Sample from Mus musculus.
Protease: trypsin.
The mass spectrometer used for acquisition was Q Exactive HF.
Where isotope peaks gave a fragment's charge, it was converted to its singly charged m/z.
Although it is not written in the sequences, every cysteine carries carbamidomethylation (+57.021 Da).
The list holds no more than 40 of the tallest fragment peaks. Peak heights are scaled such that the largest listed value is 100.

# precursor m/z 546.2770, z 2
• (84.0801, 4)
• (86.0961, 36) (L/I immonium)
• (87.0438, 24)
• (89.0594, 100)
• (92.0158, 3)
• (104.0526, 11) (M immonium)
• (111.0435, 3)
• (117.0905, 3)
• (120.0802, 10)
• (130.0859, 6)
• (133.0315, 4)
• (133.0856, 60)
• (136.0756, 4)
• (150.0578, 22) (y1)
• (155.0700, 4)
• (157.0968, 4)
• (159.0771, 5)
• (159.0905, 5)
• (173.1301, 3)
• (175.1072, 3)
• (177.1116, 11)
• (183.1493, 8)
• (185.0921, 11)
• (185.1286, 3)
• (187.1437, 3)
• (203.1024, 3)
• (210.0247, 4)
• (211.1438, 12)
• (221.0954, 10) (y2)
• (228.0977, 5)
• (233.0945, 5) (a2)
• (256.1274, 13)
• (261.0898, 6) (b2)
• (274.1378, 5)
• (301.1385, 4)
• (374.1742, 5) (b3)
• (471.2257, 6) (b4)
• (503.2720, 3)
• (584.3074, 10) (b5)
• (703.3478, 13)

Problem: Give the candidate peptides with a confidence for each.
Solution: MELPIISSAM (0.99)

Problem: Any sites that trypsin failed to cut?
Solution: Missed cleavages: none.